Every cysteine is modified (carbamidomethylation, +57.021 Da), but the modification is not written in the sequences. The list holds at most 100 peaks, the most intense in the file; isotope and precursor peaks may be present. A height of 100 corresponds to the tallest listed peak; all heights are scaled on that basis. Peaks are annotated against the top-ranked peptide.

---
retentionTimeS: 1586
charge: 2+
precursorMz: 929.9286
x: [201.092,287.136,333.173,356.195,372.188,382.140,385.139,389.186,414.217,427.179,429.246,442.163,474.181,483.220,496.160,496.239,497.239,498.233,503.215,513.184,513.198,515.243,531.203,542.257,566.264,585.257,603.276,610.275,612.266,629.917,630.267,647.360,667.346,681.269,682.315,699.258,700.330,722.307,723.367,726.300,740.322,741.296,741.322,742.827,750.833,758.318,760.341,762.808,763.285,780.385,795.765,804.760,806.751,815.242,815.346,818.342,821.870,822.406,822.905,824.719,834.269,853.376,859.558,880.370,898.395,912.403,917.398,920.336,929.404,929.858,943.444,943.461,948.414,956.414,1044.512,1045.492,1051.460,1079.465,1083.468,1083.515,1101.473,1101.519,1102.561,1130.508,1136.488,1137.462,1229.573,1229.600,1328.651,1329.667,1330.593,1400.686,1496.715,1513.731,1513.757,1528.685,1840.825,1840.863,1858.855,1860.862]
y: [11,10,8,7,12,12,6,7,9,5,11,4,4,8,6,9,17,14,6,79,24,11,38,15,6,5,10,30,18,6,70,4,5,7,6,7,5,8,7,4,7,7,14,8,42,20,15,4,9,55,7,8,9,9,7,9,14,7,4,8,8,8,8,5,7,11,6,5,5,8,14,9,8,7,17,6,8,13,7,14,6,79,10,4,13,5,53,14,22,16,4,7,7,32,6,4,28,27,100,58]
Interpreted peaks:
333.17  y3
496.24  y4
610.28  y5
723.37  y6
780.39  y7
943.44  y8
1044.51  y9
1101.52  y10
1229.57  y11
1328.65  y12
1513.73  y15
531.20  b6
630.27  b7
758.32  b8
815.35  b9
1079.47  b11
1136.49  b12
1083.52  y10-H2O
542.26  y10-H2O 2+
1496.72  y15-NH3
385.14  b4-H2O
442.16  b5-H2O
513.20  b6-H2O
612.27  b7-H2O
740.32  b8-H2O
741.30  b8-NH3
898.40  b10-H2O
1051.46  a11
287.14  internal QGT
356.20  internal GAVQ
First choice: DTEGGAVQGTYGLNYGEK, 99%
Modified residues: none
Formula: C79H119N21O31
Precursor error: +2.5 ppm
Explained intensity: 42%
Bond coverage: 11 of 17
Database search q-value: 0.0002
Precursor neutral mass: 1857.843 Da
Cleavage: one end was not made by the enzyme

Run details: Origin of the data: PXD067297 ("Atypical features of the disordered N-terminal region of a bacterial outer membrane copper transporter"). The sample is from Caulobacter vibrioides NA1000. Sample details: strain: NA1000; medium: PYE. Digestion protease: trypsin. Spectra from timsTOF Pro.